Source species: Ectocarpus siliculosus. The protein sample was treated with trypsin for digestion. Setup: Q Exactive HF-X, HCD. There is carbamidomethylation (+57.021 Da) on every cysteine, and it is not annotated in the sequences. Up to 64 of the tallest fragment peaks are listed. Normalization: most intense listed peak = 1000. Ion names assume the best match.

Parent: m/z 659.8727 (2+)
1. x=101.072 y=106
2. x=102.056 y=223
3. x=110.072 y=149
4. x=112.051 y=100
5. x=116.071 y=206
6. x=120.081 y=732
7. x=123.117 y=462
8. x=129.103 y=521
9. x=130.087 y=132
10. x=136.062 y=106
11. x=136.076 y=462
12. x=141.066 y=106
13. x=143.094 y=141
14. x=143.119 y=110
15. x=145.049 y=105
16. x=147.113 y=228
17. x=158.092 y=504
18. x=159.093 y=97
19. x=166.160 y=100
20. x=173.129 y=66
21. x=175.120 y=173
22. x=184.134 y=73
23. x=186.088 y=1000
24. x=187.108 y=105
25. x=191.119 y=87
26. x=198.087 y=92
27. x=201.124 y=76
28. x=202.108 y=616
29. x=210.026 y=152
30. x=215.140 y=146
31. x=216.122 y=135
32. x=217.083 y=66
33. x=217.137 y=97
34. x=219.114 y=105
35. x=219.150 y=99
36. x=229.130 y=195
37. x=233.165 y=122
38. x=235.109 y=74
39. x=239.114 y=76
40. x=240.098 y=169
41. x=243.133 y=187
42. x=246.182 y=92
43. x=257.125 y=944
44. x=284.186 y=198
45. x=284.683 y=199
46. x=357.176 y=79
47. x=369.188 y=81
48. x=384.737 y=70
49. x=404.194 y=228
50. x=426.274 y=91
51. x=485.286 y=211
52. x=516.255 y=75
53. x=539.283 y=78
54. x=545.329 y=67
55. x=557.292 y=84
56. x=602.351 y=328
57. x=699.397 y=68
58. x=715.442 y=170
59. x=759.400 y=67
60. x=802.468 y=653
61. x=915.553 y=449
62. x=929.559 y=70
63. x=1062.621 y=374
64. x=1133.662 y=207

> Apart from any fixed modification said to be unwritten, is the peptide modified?
No.

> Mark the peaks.
immonium E = 102.056, immonium F = 120.081, y1-H2O = 129.103, y1-NH3 = 130.087, y1 = 147.113, a2 = 158.092, int(LS-CO) = 173.129, b2 = 186.088, int(AF-CO) = 191.119, int(LS) = 201.124, int(EI-CO) = 215.140, int(AF) = 219.114, a3 = 229.130, b3-H2O = 239.114, b3-NH3 = 240.098, int(EI) = 243.133, y2 = 246.182, b3 = 257.125, int(LGGE) = 357.176, b4 = 404.194, y5 = 545.329, y6 = 602.351, y7 = 715.442, y8 = 802.468, y9 = 915.553, y10 = 1062.621, y11 = 1133.662

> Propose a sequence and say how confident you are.
1) NAAFLSLGGEIVK	very high, 99%

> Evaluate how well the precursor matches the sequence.
The error is +1.2 ppm, given a calculated m/z of 659.8719.